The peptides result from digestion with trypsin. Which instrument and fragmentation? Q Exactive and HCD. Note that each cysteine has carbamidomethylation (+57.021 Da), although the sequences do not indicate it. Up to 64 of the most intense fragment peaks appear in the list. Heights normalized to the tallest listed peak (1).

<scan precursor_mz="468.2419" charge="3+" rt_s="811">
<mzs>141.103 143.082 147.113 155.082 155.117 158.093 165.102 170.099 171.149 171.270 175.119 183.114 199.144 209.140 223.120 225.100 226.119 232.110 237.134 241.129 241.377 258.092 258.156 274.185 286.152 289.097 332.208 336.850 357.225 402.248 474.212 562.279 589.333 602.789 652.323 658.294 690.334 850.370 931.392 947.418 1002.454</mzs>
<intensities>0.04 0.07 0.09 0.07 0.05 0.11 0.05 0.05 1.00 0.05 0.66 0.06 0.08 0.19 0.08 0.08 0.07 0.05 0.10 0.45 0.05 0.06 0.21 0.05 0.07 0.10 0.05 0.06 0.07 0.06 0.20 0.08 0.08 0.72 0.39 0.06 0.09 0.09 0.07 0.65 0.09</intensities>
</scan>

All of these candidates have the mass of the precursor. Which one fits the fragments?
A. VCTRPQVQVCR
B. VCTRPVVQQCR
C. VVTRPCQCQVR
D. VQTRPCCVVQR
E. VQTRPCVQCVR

C, sequence VVTRPCQCQVR.

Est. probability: 99%
Annotation: 175.119 [y1]; 274.185 [y2]; 402.248 [y3]; 562.279 [y4]; 690.334 [y5]; 850.370 [y6]; 947.418 [y7]; 474.212 [y7^2]; 602.789 [y9^2]; 652.323 [y10^2]; 199.144 [b2]; 158.093 [y1-17]; 171.149 [a2]; 258.092 [internal-PC]; 258.156 [internal-TR]; 289.097 [internal-CQ]; 357.225 [internal-VTR]